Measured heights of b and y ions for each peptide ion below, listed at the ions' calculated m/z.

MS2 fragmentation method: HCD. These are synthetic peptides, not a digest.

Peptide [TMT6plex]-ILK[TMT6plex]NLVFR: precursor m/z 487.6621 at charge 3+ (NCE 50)
175.119 / 999 "y1"
322.187 / 180 "y2"
343.254 / 599 "b1"
407.302 / 480 "b3²⁺"
421.256 / 90 "y3"
456.338 / 280 "b2"
464.323 / 559 "b4²⁺"
520.865 / 40 "b5²⁺"
534.340 / 90 "y4"
559.866 / 10 "y7²⁺"
648.383 / 80 "y5"
927.639 / 10 "b4"

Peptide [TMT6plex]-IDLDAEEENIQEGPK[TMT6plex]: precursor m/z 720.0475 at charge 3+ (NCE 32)
237.168 / 90 "y2²⁺"
265.679 / 60 "y3²⁺"
343.254 / 90 "b1"
376.276 / 400 "y1"
394.229 / 60 "y5²⁺"
458.281 / 120 "b2"
473.328 / 599 "y2"
530.350 / 999 "y3"
571.365 / 70 "b3"
659.393 / 669 "y4"
686.392 / 430 "b4"
757.429 / 440 "b5"
787.451 / 509 "y5"
886.472 / 649 "b6"
900.535 / 90 "y6"
1015.515 / 430 "b7"
1144.557 / 310 "b8"
1258.600 / 490 "b9"
1371.684 / 110 "b10"

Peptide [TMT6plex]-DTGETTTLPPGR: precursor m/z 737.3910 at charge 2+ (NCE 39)
175.119 / 410 "y1"
232.140 / 40 "y2"
329.193 / 170 "y3"
345.197 / 539 "b1"
426.246 / 999 "y4"
446.245 / 130 "b2"
503.266 / 100 "b3"
539.330 / 130 "y5"
632.309 / 250 "b4"
640.378 / 60 "y6"
733.357 / 130 "b5"
741.425 / 70 "y7"
834.404 / 140 "b6"
842.473 / 150 "y8"
935.452 / 300 "b7"
971.516 / 20 "y9"
1028.537 / 90 "y10"
1048.536 / 190 "b8"
1129.585 / 240 "y11"
1299.663 / 30 "b11"

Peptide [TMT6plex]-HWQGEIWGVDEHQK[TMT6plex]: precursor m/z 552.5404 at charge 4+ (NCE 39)
184.118 / 20 "b1²⁺"
277.158 / 120 "b2²⁺"
321.200 / 350 "y3²⁺"
341.187 / 350 "b3²⁺"
367.229 / 999 "b1"
369.698 / 480 "b4²⁺"
376.276 / 799 "y1"
385.722 / 130 "y4²⁺"
434.219 / 390 "b5²⁺"
443.235 / 220 "y5²⁺"
490.761 / 20 "b6²⁺"
492.769 / 100 "y6²⁺"
504.334 / 799 "y2"
521.280 / 599 "y7²⁺"
612.312 / 70 "b8²⁺"
614.320 / 380 "y8²⁺"
641.393 / 250 "y3"
670.862 / 90 "y9²⁺"
681.367 / 90 "b3"
738.388 / 90 "b4"
763.894 / 30 "y11²⁺"
770.436 / 120 "y4"
867.431 / 280 "b5"
885.463 / 140 "y5"
980.515 / 60 "b6"
984.531 / 20 "y6"
1041.553 / 100 "y7"
1227.632 / 30 "y8"

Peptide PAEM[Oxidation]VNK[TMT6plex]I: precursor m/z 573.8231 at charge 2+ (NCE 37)
169.097 / 599 "b2"
298.140 / 450 "b3"
445.175 / 340 "b4"
489.360 / 380 "y2"
508.276 / 110 "b7²⁺"
603.403 / 999 "y3"
702.471 / 619 "y4"
849.507 / 90 "y5"
978.549 / 140 "y6"
1049.586 / 120 "y7"

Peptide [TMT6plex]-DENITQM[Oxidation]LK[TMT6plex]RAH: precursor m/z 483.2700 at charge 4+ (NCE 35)
156.077 / 200 "y1"
227.114 / 20 "y2"
345.197 / 170 "b1"
370.740 / 40 "y4²⁺"
383.215 / 20 "y3"
410.571 / 20 "y8³⁺"
427.282 / 90 "y5²⁺"
474.240 / 350 "b2"
500.800 / 140 "y6²⁺"
564.829 / 300 "y7²⁺"
568.655 / 10 "b10³⁺"
588.283 / 999 "b3"
615.353 / 340 "y8²⁺"
671.895 / 20 "y9²⁺"
701.367 / 120 "b4"
802.414 / 10 "b5"

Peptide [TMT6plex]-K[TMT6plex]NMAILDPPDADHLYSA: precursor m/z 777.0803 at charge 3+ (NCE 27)
416.759 / 20 "b3²⁺"
452.278 / 70 "b4²⁺"
508.820 / 70 "b5²⁺"
543.249 / 30 "y10²⁺"
565.362 / 70 "b6²⁺"
590.293 / 20 "y5"
622.875 / 999 "b7²⁺"
671.402 / 20 "b8²⁺"
870.474 / 190 "b12²⁺"
939.003 / 20 "b13²⁺"
1085.490 / 160 "y10"
1200.517 / 10 "y11"
1244.744 / 50 "b7"

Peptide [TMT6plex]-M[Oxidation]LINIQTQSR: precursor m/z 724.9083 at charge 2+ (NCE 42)
175.119 / 999 "y1"
262.151 / 240 "y2"
377.206 / 350 "b1"
390.210 / 240 "y3"
480.267 / 30 "y8²⁺"
490.290 / 210 "b2"
491.257 / 200 "y4"
603.374 / 100 "b3"
619.316 / 190 "y5"
717.417 / 290 "b4"
732.400 / 170 "y6"
846.443 / 360 "y7"
959.527 / 260 "y8"
1072.611 / 260 "y9"
1187.666 / 30 "b8"

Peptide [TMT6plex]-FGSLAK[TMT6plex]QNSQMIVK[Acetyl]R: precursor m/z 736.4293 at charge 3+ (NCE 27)
175.119 / 999 "y1"
345.224 / 200 "y2"
377.239 / 350 "b1"
444.293 / 180 "y3"
521.292 / 120 "b3"
531.839 / 609 "b6²⁺"
557.377 / 140 "y4"
595.869 / 579 "b7²⁺"
634.376 / 150 "b4"
652.890 / 450 "b8²⁺"
688.417 / 170 "y5"
696.406 / 460 "b9²⁺"
705.413 / 220 "b5"
751.937 / 250 "y10²⁺"
760.435 / 649 "b10²⁺"
787.456 / 170 "y11²⁺"
816.476 / 100 "y6"
825.956 / 420 "b11²⁺"
882.498 / 659 "b12²⁺"
887.514 / 90 "y13²⁺"
903.508 / 140 "y7"
916.025 / 490 "y14²⁺"
932.032 / 629 "b13²⁺"
1017.085 / 619 "b14²⁺"
1017.551 / 699 "y8"
1145.609 / 100 "y9"

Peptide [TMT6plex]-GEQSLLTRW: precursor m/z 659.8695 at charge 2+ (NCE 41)
205.097 / 50 "y1"
287.192 / 110 "b1"
361.198 / 60 "y2"
416.234 / 220 "b2"
462.246 / 60 "y3"
544.293 / 320 "b3"
557.825 / 160 "b8²⁺"
575.330 / 50 "y4"
631.325 / 999 "b4"
688.414 / 60 "y5"
744.409 / 889 "b5"
775.446 / 100 "y6"
857.493 / 410 "b6"
903.505 / 310 "y7"
958.541 / 180 "b7"
1032.547 / 50 "y8"

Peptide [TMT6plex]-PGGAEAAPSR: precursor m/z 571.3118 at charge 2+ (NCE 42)
175.119 / 859 "y1"
359.204 / 390 "y3"
384.244 / 120 "b2"
430.241 / 160 "y4"
441.266 / 130 "b3"
501.278 / 669 "y5"
512.303 / 250 "b4"
630.321 / 140 "y6"
641.346 / 849 "b5"
701.358 / 170 "y7"
712.383 / 999 "b6"
758.379 / 160 "y8"
783.420 / 729 "b7"
815.401 / 280 "y9"

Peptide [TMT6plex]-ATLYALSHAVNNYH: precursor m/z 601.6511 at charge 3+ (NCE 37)
156.077 / 999 "y1"
301.207 / 60 "b1"
319.140 / 140 "y2"
402.255 / 120 "b2"
427.699 / 120 "y7²⁺"
433.183 / 40 "y3"
471.215 / 50 "y8²⁺"
515.339 / 410 "b3"
543.811 / 200 "b8²⁺"
547.226 / 90 "y4"
563.275 / 20 "y10²⁺"
579.329 / 320 "b9²⁺"
628.864 / 100 "b10²⁺"
646.294 / 80 "y5"
678.402 / 410 "b4"
685.885 / 110 "b11²⁺"
717.331 / 110 "y6"
742.907 / 90 "b12²⁺"
749.440 / 490 "b5"
824.438 / 20 "b13²⁺"
854.390 / 40 "y7"
862.524 / 160 "b6"
941.422 / 30 "y8"
949.556 / 190 "b7"

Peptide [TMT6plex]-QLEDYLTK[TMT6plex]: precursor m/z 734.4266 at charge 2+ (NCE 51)
358.229 / 999 "b1"
376.276 / 220 "y1"
471.313 / 200 "b2"
477.323 / 160 "y2"
590.407 / 40 "y3"
600.355 / 150 "b3"
715.382 / 519 "b4"
753.471 / 30 "y4"
878.446 / 30 "b5"